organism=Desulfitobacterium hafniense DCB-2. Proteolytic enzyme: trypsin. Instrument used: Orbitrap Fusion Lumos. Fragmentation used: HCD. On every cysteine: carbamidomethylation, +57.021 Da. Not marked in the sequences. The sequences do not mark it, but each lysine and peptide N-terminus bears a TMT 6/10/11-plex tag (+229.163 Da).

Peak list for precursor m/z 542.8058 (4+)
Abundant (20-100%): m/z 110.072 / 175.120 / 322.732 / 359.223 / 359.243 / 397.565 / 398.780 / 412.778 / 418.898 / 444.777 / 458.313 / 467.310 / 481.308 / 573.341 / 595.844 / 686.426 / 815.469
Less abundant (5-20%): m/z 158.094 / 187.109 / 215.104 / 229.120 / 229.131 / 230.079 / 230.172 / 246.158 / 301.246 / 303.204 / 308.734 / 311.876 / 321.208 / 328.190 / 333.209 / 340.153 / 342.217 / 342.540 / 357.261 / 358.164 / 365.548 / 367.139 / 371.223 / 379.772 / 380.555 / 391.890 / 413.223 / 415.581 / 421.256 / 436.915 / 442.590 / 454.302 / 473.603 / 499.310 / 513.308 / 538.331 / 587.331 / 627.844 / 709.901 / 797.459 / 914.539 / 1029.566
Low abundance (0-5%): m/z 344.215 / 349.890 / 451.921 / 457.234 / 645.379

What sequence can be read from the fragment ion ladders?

Precursor m/z = 542.8058, charge = 4+, neutral mass = 2167.194 Da.

y ions in order from the C-terminus, measured from water plus a proton (19.018):
y1 175.120: +156.102 = R
y2 246.158: +71.038 = A
y3 359.243: +113.085 = L/I
y4 458.313: +99.070 = V
y5 573.341: +115.028 = D
y6 686.426: +113.085 = L/I
y7 815.469: +129.043 = E
y8 914.539: +99.070 = V
y9 1029.566: +115.027 = D
Mass difference, last y ion to MH+: 1138.64 = a stretch that the mass alone does not identify

Sequence with mass gaps: <1138.64>DVELDVLAR. L = Leu or Ile.

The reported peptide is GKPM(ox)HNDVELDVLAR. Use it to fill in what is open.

(tmt)-GK(tmt)PM(ox)HN accounts for the 1138.64 gap (calc. 1138.632).
Peptide mass: 2167.183 Da (calculated).

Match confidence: confident, 99%
Assignments:
mz,ion
175.12,y1 +R
246.16,y2 +A
359.24,y3 +L
458.31,y4 +V
573.34,y5 +D
686.43,y6 +L
815.47,y7 +E
914.54,y8 +V
1029.57,y9 +D
322.73,b2 2+ +GK
444.78,b4 2+ +PM(ox)
513.31,b5 2+ +H
342.54,b5 3+
380.56,b6 3+ +N
627.84,b7 2+ +D
418.90,b7 3+
451.92,b8 3+ +V
158.09,y1-NH3
229.13,y2-NH3
342.22,y3-NH3
797.46,y7-H2O
187.11,DV-CO internal
215.10,DV internal
229.12,VE internal
230.08,ND internal
328.19,LDV internal
340.15,ELD-H2O internal
358.16,ELD internal
367.14,HND internal
457.23,DVEL internal
110.07,immonium H
230.17,whole tag